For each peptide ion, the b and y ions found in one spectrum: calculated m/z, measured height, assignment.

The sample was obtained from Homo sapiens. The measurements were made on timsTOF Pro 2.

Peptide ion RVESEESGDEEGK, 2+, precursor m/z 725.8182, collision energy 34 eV
333.177 51 (y3+)
385.219 14 (b3+)
462.219 100 (y4+)
577.246 35 (y5+)
601.294 31 (b5+)
634.268 58 (y6+)
721.300 46 (y7+)
730.337 75 (b6+)
817.369 27 (b7+)
850.342 31 (y8+)
874.390 29 (b8+)
989.417 51 (b9+)
1066.417 33 (y10+)
1118.460 13 (b10+)
1247.502 29 (b11+)
1304.524 24 (b12+)

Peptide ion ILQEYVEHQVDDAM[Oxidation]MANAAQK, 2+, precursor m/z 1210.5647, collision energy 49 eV
346.208 98 (y3+)
355.234 57 (b3+)
602.326 49 (y6+)
647.340 100 (b5+)
733.366 20 (y7+)
746.408 55 (b6+)
1408.620 20 (y13+)

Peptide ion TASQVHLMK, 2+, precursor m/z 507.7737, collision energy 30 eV
388.183 76 (b4+)
391.237 94 (y3+)
528.296 87 (y4+)
624.310 56 (b6+)
627.365 95 (y5+)
737.394 100 (b7+)
755.423 40 (y6+)
842.455 97 (y7+)
913.492 19 (y8+)

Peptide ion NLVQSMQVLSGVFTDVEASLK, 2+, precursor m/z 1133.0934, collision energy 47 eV
327.203 71 (b3+)
347.229 78 (y3+)
542.293 100 (b5+)
646.377 47 (y6+)
673.334 36 (b6+)
862.452 59 (y8+)
900.461 47 (b8+)
1009.520 38 (y9+)

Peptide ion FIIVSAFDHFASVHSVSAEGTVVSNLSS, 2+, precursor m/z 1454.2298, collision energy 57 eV
374.244 42 (b3+)
420.209 32 (y4+)
473.312 83 (b4+)
507.241 100 (y5+)
560.344 38 (b5+)
606.309 35 (y6+)
631.381 67 (b6+)
705.378 67 (y7+)
778.450 29 (b7+)
806.425 57 (y8+)
863.447 14 (y9+)
992.490 16 (y10+)
1030.536 16 (b9+)
1150.559 35 (y12+)

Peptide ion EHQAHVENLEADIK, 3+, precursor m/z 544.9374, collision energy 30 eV
260.197 9 (y2+)
267.109 62 (b2+)
302.135 100 (b5++)
351.670 51 (b6++)
375.224 18 (y3+)
395.167 44 (b3+)
416.191 61 (b7++)
446.261 35 (y4+)
466.204 43 (b4+)
473.212 92 (b8++)
529.754 38 (b9++)
575.304 41 (y5+)
584.304 22 (y10++)
594.276 34 (b10++)
603.263 77 (b5+)
619.822 37 (y11++)
683.852 38 (y12++)
687.308 71 (b12++)
688.388 56 (y6+)
702.332 34 (b6+)
752.381 41 (y13++)
802.430 32 (y7+)
931.473 18 (y8+)
945.417 35 (b8+)
1030.542 18 (y9+)
1058.501 37 (b9+)

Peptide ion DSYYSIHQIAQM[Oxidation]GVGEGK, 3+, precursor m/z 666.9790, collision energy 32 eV
204.134 58 (y2+)
366.130 47 (b3+)
390.198 53 (y4+)
411.195 59 (y8++)
433.688 89 (b7++)
446.713 41 (y9++)
489.267 67 (y5+)
529.193 38 (b4+)
546.288 100 (y6+)
554.259 56 (b9++)
589.777 69 (b10++)
635.814 55 (y12++)
692.356 52 (y13++)
693.324 11 (y7+)
727.324 52 (b12++)
735.872 60 (y14++)
817.404 69 (y15++)
821.382 46 (y8+)
866.368 11 (b7+)
892.419 11 (y9+)
898.935 25 (y16++)
994.427 26 (b8+)
1178.548 11 (b10+)

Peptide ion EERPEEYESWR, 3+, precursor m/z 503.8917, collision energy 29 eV
259.092 36 (b2+)
321.148 32 (b5++)
361.198 27 (y2+)
415.194 25 (b3+)
435.193 16 (y6++)
448.230 78 (y3+)
512.246 22 (b4+)
531.722 31 (b8++)
548.241 32 (y8++)
577.273 100 (y4+)
626.291 39 (y9++)
641.289 25 (b5+)
690.813 37 (y10++)
740.336 29 (y5+)
770.332 52 (b6+)
869.379 6 (y6+)
933.395 16 (b7+)

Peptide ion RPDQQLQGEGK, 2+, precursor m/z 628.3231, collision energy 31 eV
333.177 62 (y3+)
369.188 66 (b3+)
390.198 58 (y4+)
497.247 81 (b4+)
518.257 43 (y5+)
625.305 100 (b5+)
631.341 32 (y6+)
738.389 78 (b6+)
759.400 78 (y7+)
866.448 27 (b7+)
887.458 41 (y8+)
923.469 12 (b8+)
1052.512 59 (b9+)
1099.538 43 (y10+)
1109.533 25 (b10+)

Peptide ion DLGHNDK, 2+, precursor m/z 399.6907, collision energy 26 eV
229.118 8 (b2+)
262.140 72 (y2+)
286.140 44 (b3+)
376.183 8 (y3+)
423.199 35 (b4+)
513.242 37 (y4+)
537.242 26 (b5+)
570.263 100 (y5+)
652.269 9 (b6+)
683.347 30 (y6+)

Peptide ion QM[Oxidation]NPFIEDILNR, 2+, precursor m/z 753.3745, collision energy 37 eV
276.101 44 (b2+)
289.162 46 (y2+)
390.144 41 (b3+)
402.246 35 (y3+)
487.197 50 (b4+)
515.330 53 (y4+)
630.357 49 (y5+)
634.265 10 (b5+)
759.400 100 (y6+)
872.484 10 (y7+)
991.419 40 (b8+)
1104.503 21 (b9+)
1116.605 30 (y9+)
1230.648 37 (y10+)

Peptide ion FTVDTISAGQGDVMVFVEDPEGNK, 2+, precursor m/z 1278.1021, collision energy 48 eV
318.177 47 (y3+)
463.219 34 (b4+)
544.273 44 (y5+)
659.299 37 (y6+)
677.350 49 (b6+)
764.383 36 (b7+)
788.342 17 (y7+)
835.420 19 (b8+)
1020.500 37 (b10+)
1133.547 100 (y10+)

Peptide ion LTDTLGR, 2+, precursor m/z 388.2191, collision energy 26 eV
232.140 12 (y2+)
330.166 10 (b3+)
345.224 13 (y3+)
431.214 6 (b4+)
446.272 44 (y4+)
544.298 2 (b5+)
561.299 100 (y5+)
662.347 95 (y6+)